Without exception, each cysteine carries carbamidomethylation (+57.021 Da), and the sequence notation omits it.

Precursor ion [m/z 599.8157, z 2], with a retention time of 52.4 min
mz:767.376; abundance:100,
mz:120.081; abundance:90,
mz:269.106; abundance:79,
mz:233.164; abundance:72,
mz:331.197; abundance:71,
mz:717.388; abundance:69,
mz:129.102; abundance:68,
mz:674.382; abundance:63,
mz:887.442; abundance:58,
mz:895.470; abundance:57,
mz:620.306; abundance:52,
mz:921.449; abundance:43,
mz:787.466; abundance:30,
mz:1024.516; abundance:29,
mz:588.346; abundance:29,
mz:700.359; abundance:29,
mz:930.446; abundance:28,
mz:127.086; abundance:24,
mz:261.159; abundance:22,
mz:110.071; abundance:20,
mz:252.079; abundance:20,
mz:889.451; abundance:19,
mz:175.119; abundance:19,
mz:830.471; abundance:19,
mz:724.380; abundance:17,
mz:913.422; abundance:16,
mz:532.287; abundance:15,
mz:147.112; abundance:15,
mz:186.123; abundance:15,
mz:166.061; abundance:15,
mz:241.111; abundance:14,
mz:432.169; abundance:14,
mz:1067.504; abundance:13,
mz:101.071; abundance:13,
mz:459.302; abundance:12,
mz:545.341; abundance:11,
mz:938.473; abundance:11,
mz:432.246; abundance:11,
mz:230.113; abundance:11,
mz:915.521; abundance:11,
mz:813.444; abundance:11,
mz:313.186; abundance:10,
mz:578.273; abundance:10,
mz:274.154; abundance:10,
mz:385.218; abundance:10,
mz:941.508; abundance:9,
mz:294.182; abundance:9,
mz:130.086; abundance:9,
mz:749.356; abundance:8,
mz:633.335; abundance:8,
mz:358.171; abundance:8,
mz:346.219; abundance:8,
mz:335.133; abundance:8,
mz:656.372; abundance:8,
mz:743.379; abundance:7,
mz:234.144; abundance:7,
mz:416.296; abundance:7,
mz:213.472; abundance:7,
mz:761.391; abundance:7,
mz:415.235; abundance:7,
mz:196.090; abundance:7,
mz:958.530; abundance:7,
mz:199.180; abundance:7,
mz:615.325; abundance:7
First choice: FLK[Carbamyl]FGMTPSK
Confidence: 90%
Calculated mass: 1197.6216 Da
Intensity explained: 33%
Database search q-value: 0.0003
Observed mass: 1197.617 Da
Assigned peaks:
mz:767.376; abundance:100; ann:?,
mz:120.081; abundance:90; ann:immonium F,
mz:269.106; abundance:79; ann:?,
mz:233.164; abundance:72; ann:a2,
mz:331.197; abundance:71; ann:y3,
mz:717.388; abundance:69; ann:?,
mz:129.102; abundance:68; ann:y1-H2O,
mz:674.382; abundance:63; ann:?,
mz:887.442; abundance:58; ann:?,
mz:895.470; abundance:57; ann:?,
mz:620.306; abundance:52; ann:y6,
mz:921.449; abundance:43; ann:y8-NH3,
mz:787.466; abundance:30; ann:?,
mz:1024.516; abundance:29; ann:?,
mz:588.346; abundance:29; ann:?,
mz:700.359; abundance:29; ann:?,
mz:930.446; abundance:28; ann:?,
mz:127.086; abundance:24; ann:?,
mz:261.159; abundance:22; ann:b2,
mz:110.071; abundance:20; ann:?,
mz:252.079; abundance:20; ann:?,
mz:889.451; abundance:19; ann:?,
mz:175.119; abundance:19; ann:?,
mz:830.471; abundance:19; ann:?,
mz:724.380; abundance:17; ann:?,
mz:913.422; abundance:16; ann:?,
mz:532.287; abundance:15; ann:?,
mz:147.112; abundance:15; ann:y1,
mz:186.123; abundance:15; ann:?,
mz:166.061; abundance:15; ann:?,
mz:241.111; abundance:14; ann:?,
mz:432.169; abundance:14; ann:?,
mz:1067.504; abundance:13; ann:?,
mz:101.071; abundance:13; ann:?,
mz:459.302; abundance:12; ann:?,
mz:545.341; abundance:11; ann:?,
mz:938.473; abundance:11; ann:y8,
mz:432.246; abundance:11; ann:y4,
mz:230.113; abundance:11; ann:?,
mz:915.521; abundance:11; ann:?,
mz:813.444; abundance:11; ann:?,
mz:313.186; abundance:10; ann:y3-H2O,
mz:578.273; abundance:10; ann:?,
mz:274.154; abundance:10; ann:?,
mz:385.218; abundance:10; ann:?,
mz:941.508; abundance:9; ann:?,
mz:294.182; abundance:9; ann:?,
mz:130.086; abundance:9; ann:y1-NH3,
mz:749.356; abundance:8; ann:y7-H2O,
mz:633.335; abundance:8; ann:?,
mz:358.171; abundance:8; ann:?,
mz:346.219; abundance:8; ann:?,
mz:335.133; abundance:8; ann:?,
mz:656.372; abundance:8; ann:?,
mz:743.379; abundance:7; ann:?,
mz:234.144; abundance:7; ann:y2,
mz:416.296; abundance:7; ann:?,
mz:213.472; abundance:7; ann:?,
mz:761.391; abundance:7; ann:?,
mz:415.235; abundance:7; ann:b3-NH3,
mz:196.090; abundance:7; ann:?,
mz:958.530; abundance:7; ann:?,
mz:199.180; abundance:7; ann:?,
mz:615.325; abundance:7; ann:?

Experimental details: The specimen is from Mus musculus. The study asks how reduced PABPN1 levels cause muscle wasting by comparing proteome and acetylome of mouse muscles expressing shRNA against PABPN1 with control muscles. Acetylated peptides were enriched with anti-acetyl-lysine beads and analysed alongside total proteomes. Sample conditions: genotype: PABPN1 knockdown (shRNA); extract: acetyl-lysine peptide enrichment. Protease used: trypsin. Instrument for these spectra: Q Exactive.